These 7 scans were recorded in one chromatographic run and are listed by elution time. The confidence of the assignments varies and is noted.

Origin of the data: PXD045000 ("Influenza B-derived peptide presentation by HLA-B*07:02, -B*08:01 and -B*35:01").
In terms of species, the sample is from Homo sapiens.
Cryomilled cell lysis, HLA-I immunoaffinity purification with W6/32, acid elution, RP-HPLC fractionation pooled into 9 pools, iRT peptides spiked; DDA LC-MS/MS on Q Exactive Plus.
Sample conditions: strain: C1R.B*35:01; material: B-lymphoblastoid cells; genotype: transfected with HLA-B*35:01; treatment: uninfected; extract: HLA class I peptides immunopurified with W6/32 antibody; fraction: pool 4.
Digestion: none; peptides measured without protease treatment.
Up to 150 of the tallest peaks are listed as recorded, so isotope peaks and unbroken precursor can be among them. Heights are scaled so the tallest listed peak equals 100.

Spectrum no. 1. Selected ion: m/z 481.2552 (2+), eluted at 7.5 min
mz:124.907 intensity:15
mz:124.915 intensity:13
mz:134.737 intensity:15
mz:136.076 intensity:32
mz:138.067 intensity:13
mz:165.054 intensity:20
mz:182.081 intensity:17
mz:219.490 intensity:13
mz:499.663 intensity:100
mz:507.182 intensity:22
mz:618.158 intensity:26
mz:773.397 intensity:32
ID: no confident match
Neutral mass: 960.496 Da

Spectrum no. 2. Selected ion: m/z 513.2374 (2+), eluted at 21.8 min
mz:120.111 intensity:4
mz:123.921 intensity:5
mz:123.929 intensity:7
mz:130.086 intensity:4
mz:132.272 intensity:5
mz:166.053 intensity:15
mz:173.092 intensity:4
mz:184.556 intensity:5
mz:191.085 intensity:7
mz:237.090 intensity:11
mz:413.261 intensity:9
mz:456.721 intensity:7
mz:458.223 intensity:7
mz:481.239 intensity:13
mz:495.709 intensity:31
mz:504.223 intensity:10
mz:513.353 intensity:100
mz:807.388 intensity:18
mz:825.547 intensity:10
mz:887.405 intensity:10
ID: no peptide assigned
Neutral mass: 1024.460 Da

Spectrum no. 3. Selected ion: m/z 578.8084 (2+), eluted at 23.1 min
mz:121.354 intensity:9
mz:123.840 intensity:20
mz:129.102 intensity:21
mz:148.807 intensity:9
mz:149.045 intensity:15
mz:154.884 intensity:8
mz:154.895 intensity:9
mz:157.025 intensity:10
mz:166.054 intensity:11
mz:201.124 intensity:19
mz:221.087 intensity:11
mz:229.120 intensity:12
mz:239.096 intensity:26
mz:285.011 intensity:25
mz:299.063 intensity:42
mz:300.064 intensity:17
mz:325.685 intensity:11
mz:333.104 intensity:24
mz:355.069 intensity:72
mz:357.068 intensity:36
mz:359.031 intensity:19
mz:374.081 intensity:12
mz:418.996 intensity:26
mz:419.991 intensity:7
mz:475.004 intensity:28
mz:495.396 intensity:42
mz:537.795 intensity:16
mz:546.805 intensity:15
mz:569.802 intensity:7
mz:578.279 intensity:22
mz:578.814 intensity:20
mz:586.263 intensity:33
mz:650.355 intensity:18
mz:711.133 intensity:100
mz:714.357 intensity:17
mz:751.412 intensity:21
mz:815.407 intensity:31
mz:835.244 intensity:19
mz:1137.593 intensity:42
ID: EVLTKTYRM[Oxidation]
Confidence in the match: 95%
Calculated monoisotopic mass: 1155.5958 Da | Neutral mass: 1155.602 Da | Order taken from the database: E1-V2, T6-R8
Assigned peaks: y4 = 586.263; y6 = 815.407; y6-CH4SO = 751.412; a2 = 201.124; y5 = 714.357; precursor-CH4SO^2 = 546.805; b2 = 229.120; y1 = 166.054; precursor-H2O^2 = 569.802

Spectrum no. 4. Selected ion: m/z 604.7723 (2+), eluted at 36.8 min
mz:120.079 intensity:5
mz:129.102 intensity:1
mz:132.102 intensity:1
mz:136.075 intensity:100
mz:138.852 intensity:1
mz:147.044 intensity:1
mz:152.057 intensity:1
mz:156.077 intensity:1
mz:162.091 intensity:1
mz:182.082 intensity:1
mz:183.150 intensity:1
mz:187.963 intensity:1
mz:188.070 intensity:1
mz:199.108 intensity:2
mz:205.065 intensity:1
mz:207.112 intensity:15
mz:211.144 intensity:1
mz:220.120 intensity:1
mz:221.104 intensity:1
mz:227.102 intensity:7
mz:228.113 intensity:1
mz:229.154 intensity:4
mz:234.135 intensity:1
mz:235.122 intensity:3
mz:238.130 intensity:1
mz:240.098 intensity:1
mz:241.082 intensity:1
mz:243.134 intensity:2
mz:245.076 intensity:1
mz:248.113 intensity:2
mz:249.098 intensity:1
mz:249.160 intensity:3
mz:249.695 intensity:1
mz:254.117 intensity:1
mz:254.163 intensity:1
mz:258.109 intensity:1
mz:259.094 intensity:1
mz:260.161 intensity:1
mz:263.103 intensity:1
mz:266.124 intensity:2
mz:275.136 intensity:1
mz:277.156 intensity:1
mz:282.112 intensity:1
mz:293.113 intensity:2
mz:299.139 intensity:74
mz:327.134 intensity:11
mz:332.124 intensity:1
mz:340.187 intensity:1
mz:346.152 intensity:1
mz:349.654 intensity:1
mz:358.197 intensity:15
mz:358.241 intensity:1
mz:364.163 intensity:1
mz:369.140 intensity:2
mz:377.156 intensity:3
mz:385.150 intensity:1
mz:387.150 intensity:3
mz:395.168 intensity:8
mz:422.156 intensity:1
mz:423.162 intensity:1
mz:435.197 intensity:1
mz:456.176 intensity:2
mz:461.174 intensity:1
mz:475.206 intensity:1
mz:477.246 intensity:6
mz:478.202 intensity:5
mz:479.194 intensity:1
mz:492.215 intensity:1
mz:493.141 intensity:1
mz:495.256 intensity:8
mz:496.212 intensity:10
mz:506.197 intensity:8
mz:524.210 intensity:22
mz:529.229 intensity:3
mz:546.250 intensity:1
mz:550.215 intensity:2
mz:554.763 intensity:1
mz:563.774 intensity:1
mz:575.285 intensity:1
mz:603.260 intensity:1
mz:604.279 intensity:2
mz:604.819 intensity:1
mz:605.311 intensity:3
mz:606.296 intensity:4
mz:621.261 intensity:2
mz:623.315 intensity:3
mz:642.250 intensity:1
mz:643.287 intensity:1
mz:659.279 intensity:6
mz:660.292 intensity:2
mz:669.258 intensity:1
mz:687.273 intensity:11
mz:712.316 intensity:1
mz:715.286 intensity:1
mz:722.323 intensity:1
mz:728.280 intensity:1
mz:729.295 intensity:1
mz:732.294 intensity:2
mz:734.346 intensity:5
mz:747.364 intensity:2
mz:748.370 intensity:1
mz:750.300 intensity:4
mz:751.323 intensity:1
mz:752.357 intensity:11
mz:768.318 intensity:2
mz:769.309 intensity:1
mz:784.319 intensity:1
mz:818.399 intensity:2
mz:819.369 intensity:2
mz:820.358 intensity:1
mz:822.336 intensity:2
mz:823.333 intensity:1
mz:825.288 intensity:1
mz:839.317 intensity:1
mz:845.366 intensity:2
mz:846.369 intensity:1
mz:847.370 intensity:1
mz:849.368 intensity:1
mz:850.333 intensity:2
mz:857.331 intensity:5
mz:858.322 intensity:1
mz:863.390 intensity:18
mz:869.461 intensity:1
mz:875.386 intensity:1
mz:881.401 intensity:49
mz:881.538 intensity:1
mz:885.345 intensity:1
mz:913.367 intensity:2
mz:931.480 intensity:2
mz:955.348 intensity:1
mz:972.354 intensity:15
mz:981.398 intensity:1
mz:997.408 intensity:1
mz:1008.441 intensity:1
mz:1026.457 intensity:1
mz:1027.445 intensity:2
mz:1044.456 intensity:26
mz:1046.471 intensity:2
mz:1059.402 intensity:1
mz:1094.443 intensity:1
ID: none found
Neutral mass: 1207.530 Da
Part of the spectrum fits: YYEEQHPEL, charge 2, m/z 604.27; its peaks: y1 = 132.102; b2 = 327.134; y3 = 358.197; b3 = 456.176; y4 = 495.256; y5 = 623.315; y6 = 752.357; b6 = 850.333; y7 = 881.401

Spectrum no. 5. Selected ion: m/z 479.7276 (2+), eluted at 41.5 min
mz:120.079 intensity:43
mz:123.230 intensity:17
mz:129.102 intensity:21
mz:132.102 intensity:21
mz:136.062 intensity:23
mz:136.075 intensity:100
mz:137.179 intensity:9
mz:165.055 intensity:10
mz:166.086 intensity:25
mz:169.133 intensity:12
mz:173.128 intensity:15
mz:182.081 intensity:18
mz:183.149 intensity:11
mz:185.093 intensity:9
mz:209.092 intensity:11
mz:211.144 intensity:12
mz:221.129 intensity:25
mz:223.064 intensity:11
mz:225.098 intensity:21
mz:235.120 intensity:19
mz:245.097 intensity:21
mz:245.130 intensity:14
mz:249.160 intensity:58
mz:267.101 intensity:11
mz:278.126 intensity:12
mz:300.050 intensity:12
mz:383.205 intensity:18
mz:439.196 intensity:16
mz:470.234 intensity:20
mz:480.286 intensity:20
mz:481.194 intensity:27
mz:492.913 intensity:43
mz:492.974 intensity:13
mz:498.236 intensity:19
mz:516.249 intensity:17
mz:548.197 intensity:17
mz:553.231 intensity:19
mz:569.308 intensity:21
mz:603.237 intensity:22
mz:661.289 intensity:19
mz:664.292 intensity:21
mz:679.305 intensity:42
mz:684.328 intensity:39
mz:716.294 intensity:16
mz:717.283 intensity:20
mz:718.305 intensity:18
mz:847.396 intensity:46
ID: unassigned
Neutral mass: 957.441 Da

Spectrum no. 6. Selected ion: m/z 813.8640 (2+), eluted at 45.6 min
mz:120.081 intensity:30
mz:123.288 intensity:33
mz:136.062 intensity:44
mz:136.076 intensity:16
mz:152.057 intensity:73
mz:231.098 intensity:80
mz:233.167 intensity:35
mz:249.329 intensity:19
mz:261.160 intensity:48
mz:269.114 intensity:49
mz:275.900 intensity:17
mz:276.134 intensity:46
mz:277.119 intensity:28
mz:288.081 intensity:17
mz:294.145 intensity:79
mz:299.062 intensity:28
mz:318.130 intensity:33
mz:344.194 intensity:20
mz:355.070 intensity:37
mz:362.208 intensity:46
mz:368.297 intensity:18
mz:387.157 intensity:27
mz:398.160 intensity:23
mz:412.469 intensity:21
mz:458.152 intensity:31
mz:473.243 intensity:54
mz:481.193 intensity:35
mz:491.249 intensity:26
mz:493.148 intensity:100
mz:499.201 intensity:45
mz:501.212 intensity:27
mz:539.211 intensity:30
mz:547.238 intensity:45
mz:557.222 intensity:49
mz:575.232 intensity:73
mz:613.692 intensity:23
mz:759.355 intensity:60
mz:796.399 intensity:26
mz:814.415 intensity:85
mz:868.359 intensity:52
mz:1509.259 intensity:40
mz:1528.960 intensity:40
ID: unassigned
Neutral mass: 1625.713 Da

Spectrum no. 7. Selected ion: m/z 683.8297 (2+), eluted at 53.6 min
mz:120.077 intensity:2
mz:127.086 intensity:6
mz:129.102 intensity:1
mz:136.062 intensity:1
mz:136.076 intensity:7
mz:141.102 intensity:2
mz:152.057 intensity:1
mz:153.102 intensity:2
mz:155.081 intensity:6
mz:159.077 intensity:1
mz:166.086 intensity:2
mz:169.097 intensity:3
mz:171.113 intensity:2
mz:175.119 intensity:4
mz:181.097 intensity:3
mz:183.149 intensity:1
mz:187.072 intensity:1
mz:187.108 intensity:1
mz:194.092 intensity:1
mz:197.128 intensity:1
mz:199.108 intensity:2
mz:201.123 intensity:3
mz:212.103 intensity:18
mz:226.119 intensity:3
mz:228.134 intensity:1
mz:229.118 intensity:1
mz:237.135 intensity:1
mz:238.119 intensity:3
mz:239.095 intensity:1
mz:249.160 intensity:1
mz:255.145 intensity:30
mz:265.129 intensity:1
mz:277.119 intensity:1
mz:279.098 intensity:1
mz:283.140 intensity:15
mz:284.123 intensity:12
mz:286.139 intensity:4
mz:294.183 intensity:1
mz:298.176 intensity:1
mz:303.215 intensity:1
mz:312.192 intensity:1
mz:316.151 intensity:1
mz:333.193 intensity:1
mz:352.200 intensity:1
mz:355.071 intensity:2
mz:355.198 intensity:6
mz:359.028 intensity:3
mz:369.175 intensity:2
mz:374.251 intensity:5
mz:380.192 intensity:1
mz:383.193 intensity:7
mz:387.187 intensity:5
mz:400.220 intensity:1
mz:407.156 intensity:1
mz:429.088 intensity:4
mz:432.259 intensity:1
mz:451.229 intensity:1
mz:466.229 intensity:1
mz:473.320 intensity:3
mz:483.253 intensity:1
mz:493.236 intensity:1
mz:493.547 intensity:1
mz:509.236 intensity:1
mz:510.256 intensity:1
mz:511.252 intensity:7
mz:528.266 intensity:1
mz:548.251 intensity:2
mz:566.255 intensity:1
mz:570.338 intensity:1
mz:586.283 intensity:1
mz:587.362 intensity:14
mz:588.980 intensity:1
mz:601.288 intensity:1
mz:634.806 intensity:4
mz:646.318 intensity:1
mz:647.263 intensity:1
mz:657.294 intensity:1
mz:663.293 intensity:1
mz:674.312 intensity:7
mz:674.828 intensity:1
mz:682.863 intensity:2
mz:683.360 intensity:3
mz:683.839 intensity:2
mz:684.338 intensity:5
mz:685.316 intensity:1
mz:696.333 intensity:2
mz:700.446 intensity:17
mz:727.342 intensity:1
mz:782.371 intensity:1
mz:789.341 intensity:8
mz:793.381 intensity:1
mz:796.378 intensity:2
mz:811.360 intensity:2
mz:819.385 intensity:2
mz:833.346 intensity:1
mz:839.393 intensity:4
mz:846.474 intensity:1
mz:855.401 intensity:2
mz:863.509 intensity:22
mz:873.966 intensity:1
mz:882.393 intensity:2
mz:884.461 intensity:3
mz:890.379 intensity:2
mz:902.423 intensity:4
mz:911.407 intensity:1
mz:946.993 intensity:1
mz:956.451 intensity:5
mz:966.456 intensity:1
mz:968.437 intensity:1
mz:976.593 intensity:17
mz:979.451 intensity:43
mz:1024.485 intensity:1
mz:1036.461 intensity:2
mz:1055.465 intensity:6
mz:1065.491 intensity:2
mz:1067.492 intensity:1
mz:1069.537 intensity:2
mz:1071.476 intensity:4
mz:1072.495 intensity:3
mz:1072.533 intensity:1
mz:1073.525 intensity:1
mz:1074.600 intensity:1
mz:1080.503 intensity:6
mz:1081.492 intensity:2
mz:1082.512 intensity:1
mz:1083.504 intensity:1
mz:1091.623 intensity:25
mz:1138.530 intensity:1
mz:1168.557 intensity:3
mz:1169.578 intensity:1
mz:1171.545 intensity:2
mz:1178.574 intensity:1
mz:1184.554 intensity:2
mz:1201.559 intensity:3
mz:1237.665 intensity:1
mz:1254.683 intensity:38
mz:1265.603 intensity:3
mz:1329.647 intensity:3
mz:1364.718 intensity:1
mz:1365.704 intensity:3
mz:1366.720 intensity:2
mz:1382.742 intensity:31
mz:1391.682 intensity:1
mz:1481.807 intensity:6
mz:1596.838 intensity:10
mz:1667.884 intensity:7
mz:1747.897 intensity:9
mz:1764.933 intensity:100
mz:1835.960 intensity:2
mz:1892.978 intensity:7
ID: TPISEGPKDFEF
Confidence in the match: 90%
Calculated monoisotopic mass: 1365.6452 Da | Neutral mass: 1365.645 Da | Order taken from the database: P7-F10
Assigned peaks: y9 = 1055.465; y7 = 839.393; y11 = 1265.603; b2-H2O = 181.097; y10 = 1168.557; b2 = 199.108; b11-NH3 = 1184.554; y1 = 166.086; a2 = 171.113; y2-H2O = 277.119; b3 = 312.192; b10 = 1072.533; y8 = 968.437; precursor-H2O^2 = 674.828; b11^2 = 601.288; y6 = 782.371; b5-H2O = 510.256; b5 = 528.266; b3-H2O = 294.183